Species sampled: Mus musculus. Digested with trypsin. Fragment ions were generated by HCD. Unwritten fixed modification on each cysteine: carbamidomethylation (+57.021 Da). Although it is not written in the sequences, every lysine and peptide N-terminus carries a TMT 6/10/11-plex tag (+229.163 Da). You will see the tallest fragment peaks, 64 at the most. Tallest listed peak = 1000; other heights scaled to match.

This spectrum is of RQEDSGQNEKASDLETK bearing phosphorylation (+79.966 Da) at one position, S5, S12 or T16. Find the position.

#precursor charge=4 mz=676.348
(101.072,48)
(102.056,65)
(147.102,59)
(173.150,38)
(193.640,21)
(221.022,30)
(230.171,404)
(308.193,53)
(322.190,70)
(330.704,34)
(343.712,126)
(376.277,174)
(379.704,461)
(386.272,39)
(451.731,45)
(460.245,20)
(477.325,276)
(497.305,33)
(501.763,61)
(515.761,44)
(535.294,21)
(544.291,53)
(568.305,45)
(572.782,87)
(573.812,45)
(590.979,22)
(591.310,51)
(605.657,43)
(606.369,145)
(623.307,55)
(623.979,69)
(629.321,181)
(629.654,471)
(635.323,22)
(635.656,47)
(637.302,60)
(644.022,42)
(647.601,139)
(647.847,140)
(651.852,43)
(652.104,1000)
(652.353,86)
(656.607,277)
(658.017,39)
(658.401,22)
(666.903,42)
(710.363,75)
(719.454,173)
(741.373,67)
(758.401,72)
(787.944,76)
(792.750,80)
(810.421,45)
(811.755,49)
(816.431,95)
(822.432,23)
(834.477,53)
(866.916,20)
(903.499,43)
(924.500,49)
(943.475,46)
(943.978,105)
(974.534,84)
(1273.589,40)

S12 fits y2 at 477.325, y3 at 606.369 and y4 at 719.454; the alternative, T16, fails to. The fragment evidence, b10+++ at 544.291, b8++ at 572.782 and b9++ at 637.302, agrees with S12 but not with S5. RQEDSGQNEKAS(ph)DLETK, with S12 as the site.

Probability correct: 99%
Interpreted peaks: 101.072 (imm(Q)), 102.056 (imm(E)), 193.640 (b1++), 230.171 (intact tag), 322.190 (b3++), 376.277 (y1), 379.704 (b4++), 386.272 (b1), 451.731 (b6++), 477.325 (y2), 497.305 (b2-NH3), 515.761 (b7++), 544.291 (b10+++), 572.782 (b8++), 606.369 (y3), 637.302 (b9++), 651.852 (parent-H3PO4++++), 719.454 (y4), 741.373 (b4-NH3), 758.401 (b4), 787.944 (y10-H3PO4++), 834.477 (y5), 903.499 (y6-H3PO4), 943.475 (b13-H3PO4++), 974.534 (y7-H3PO4), 1273.589 (b9)